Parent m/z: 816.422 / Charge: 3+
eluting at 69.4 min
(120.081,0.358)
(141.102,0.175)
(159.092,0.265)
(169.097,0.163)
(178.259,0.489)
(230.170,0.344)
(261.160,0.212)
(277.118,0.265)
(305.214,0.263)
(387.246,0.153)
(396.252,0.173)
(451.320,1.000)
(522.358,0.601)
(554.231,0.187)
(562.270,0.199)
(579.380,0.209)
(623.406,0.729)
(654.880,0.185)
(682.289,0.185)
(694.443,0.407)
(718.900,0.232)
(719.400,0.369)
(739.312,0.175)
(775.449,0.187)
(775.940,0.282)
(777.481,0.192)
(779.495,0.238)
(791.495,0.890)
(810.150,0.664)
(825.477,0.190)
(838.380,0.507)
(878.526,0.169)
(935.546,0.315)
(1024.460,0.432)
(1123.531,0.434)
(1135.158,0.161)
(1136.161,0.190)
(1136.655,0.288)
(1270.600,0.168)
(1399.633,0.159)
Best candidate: SSNAGHQGVWVFEIGSPATAK[TMTpro]
Conf.: high, 90%
Mods: a TMTpro tag on K21
Chemical formula: C103[13C]7H168N28[15N]2O33
Calculated mass: 2446.2566 Da
Matched intensity: 65%
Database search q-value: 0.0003
Protein match: Nidogen-1 (Nid1, P10493)
Location: 252-272
Observed mass: 2446.244 Da
Fragment assignments: y1 (451.32), y2 (522.36), y3 (623.41), y4 (694.44), y5 (791.50), y5^2+ (396.25), y6 (878.53), y7 (935.55), b6 (554.23), b7 (682.29), b8 (739.31), b9 (838.38), b10 (1024.46), b11 (1123.53), b11^2+ (562.27), b12 (1270.60), b13 (1399.63), y5-18^2+ (387.25), internal-PA-28 (141.10), internal-PA (169.10), internal-FE (277.12), imm(F) (120.08), imm(W) (159.09), tag ion (305.21)

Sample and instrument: Species sampled: Mus musculus. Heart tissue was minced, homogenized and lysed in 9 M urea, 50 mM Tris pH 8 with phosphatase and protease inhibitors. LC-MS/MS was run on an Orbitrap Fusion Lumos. Conditions of this sample: material: heart. The digesting enzyme was trypsin. MS instrument: Orbitrap Fusion Lumos | fragmentation: HCD.